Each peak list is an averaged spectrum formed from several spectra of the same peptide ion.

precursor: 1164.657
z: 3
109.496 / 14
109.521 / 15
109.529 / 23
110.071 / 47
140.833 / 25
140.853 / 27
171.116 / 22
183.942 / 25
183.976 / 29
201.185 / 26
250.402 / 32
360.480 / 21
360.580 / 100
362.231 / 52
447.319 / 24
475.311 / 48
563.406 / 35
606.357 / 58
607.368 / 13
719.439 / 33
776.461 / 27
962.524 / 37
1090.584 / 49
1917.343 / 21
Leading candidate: (itraq8)-GIMLGADQPVILHMLDIPPAAEALNGVK(itraq8)
Match probability: 0.90
Chemical formula: C143[13C]14H263N39[15N]2O43S2
Theoretical neutral mass: 3490.9505 Da
Intensity explained: 51%
Protein match: Malate dehydrogenase 1, cytoplasmic (MDH1, P93819)
Residues: 28-55
Taxon: Arabidopsis thaliana
Order not shown by the fragments: A6-D7, P9-K28
Marked peaks: b3 (606.357) | b1 (362.231) | b8 (1090.584) | b2 (475.311) | imm H (110.071) | b7 (962.524) | b4 (719.439) | b5 (776.461) | a2 (447.319) | internal-LG (171.116) | b3 M+1 (607.368)

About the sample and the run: The sample was obtained from Arabidopsis thaliana. The method of fragmentation was HCD.